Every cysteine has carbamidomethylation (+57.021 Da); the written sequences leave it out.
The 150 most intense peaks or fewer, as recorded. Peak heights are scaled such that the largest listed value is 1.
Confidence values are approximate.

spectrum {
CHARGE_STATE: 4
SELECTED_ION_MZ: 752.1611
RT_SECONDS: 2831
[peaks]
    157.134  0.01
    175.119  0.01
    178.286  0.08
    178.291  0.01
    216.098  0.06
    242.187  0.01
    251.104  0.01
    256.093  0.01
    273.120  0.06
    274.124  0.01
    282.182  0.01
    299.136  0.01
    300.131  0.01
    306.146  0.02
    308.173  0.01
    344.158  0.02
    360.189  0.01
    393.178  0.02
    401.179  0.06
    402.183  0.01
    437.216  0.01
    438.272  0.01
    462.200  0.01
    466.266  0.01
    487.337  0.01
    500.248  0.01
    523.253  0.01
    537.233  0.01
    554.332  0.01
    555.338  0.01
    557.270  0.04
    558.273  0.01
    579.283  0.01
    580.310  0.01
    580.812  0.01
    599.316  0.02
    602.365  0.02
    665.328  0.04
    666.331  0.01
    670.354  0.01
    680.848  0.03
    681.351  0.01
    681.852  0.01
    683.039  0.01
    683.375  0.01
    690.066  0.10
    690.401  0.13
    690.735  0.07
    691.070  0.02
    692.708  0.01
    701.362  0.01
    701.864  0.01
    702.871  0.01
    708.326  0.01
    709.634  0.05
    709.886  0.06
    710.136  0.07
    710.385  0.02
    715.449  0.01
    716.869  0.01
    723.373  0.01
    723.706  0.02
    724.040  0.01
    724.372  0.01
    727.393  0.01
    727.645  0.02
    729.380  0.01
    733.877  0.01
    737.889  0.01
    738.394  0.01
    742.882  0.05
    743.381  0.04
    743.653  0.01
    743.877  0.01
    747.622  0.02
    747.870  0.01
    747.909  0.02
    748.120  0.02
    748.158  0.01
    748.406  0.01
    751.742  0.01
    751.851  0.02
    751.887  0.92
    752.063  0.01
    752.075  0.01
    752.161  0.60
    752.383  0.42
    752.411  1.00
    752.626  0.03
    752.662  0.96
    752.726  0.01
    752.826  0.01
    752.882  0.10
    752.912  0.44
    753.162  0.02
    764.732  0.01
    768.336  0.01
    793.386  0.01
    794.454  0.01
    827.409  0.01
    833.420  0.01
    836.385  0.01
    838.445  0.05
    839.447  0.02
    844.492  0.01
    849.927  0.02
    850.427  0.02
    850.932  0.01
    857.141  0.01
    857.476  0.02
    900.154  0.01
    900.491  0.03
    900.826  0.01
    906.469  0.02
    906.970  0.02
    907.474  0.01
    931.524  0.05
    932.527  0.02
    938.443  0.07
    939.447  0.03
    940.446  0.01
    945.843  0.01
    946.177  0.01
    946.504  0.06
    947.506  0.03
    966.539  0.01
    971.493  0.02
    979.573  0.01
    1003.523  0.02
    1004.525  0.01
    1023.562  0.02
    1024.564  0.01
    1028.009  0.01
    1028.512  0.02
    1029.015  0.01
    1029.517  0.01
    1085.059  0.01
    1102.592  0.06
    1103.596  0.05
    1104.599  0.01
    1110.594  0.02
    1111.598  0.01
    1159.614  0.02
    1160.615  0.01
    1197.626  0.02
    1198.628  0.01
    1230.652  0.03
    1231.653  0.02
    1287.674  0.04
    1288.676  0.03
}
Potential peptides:
1. VAHECILDIRPLKEETGISELDIAKR: 0.90
Mods: only the fixed ones; Monoisotopic mass: 3004.6016 Da; Mass error: +4.6 ppm; Share of listed intensity explained: 47%; Cleavages seen: 11 of 25; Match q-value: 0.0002; Protein: Glycine dehydrogenase (decarboxylating) (gcvP, Q8XD33); Protein positions: 811-836; Protein's organism: Escherichia coli; Residues the ladder does not order: C5-D8, I9-I18, I23-K25
Fragment assignments:
m/z 175.119: y1
m/z 308.173: b3
m/z 437.216: b4
m/z 466.266: y8^2+
m/z 487.337: y4
m/z 602.365: y5
m/z 690.066: y18^3+
m/z 690.401: y18^3+ iso1
m/z 690.735: y18^3+ iso2
m/z 691.070: y18^3+ iso3
m/z 709.634: y24^4+
m/z 709.886: y24^4+ iso1
m/z 710.136: y24^4+ iso2
m/z 710.385: y24^4+ iso3
m/z 715.449: y6
m/z 727.393: y25^4+
m/z 727.645: y25^4+ iso1
m/z 747.909: parent-NH3^4+
m/z 748.158: parent-NH3^4+ iso1
m/z 748.406: parent-NH3^4+ iso2
m/z 752.161: parent^4+
m/z 752.411: parent^4+ iso1
m/z 752.662: parent^4+ iso2
m/z 844.492: y7
m/z 857.141: y22^3+
m/z 857.476: y22^3+ iso1
m/z 900.154: y23^3+
m/z 931.524: y8
m/z 932.527: y8 iso1
m/z 938.443: b8
m/z 939.447: b8 iso1
m/z 940.446: b8 iso2
m/z 945.843: y24^3+
m/z 946.177: y24^3+ iso1

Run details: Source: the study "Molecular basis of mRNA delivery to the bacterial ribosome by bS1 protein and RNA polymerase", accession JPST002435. Sample origin: Escherichia coli. Recorded for this sample: fraction: peptide SEC fraction 7. Proteins were digested with trypsin. Which instrument and fragmentation? Orbitrap Fusion Lumos and HCD.